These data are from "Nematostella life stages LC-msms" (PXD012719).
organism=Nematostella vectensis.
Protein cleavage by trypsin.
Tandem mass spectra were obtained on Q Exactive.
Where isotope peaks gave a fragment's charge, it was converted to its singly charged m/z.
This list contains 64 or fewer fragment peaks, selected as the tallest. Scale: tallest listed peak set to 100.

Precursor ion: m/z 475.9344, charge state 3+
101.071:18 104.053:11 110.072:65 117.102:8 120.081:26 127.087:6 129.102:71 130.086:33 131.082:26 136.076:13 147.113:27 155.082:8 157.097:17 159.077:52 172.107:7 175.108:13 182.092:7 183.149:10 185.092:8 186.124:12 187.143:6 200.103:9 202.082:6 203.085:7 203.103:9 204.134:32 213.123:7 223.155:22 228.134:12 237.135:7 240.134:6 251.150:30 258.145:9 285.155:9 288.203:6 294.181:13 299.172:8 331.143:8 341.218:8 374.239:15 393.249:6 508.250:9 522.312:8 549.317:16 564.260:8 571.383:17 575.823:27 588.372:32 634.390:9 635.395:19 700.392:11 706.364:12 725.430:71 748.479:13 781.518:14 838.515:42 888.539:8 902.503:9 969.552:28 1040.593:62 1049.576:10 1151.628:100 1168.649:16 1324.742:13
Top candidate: TGVQAMLHLTGLGK
Estimated confidence: confident, 99%
Molecular formula: C62H108N18O18S; Theoretical neutral mass: 1424.7810 Da; Error: +0.3 ppm; Intensity explained: 73%; Cleavages seen: 11 of 13; Protein: Solute carrier family 12 member 2 (NEMVEDRAFT_v1g238013, A7RG55); Location: 645-658; Protein's organism: Nematostella vectensis; Order not shown by the fragments: L9-T10, G11-L12
Peak labels:
* 147.113 = y1
* 204.134 = y2
* 374.239 = y4
* 588.372 = y6
* 725.430 = y7
* 838.515 = y8
* 969.552 = y9
* 1040.593 = y10
* 1168.649 = y11
* 1324.742 = y13
* 159.077 = b2
* 258.145 = b3
* 129.102 = y1-H2O
* 130.086 = y1-NH3
* 186.124 = y2-H2O
* 1151.628 = y11-NH3
* 575.823 = y11-H2O²⁺
* 240.134 = b3-H2O
* 131.082 = a2
* 157.097 = GV internal
* 172.107 = QA-CO internal
* 200.103 = QA internal
* 203.085 = AM internal
* 223.155 = LH-CO internal
* 228.134 = VQ internal
* 251.150 = LH internal
* 285.155 = GVQ internal
* 299.172 = VQA internal
* 331.143 = QAM internal
* 101.071 = imm Q
* 104.053 = imm M
* 110.072 = imm H